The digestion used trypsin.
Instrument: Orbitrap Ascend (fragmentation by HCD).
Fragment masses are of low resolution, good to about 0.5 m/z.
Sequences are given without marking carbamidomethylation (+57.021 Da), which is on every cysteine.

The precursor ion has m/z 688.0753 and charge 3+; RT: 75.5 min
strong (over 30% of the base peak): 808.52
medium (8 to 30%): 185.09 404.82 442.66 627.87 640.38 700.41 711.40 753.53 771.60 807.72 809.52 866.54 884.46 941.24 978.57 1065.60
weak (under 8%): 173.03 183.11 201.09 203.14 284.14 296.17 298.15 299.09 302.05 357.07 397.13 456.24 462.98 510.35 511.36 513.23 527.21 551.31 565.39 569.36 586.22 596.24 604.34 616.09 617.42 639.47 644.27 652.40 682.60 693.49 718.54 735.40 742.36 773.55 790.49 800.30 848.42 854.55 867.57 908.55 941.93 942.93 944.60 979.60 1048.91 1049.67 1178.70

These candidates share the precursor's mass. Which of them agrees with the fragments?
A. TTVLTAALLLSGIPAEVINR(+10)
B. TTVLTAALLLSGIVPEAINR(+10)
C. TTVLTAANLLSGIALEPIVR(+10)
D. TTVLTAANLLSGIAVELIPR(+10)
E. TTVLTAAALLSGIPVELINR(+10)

The answer is A, TTVLTAALLLSGIPAEVINR(+10). Matched b and y ions stand at 15 for A, 12 for B, 7 for C, 5 for D and 7 for E.

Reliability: high
Interpreted peaks: 185.09: y1; 203.14: b2; 284.14: b3-H2O; 404.82: y7^2; 511.36: y4; 569.36: b6-H2O; 627.87: b13^2; 640.38: y5; 693.49: y6-H2O; 711.40: y6; 753.53: b8-H2O; 771.60: b8; 790.49: y7-H2O; 808.52: y7; 809.52: y7+i; 866.54: b9-H2O; 867.57: b9-H2O+i; 884.46: b9; 978.57: y9; 1065.60: y10; 1178.70: y11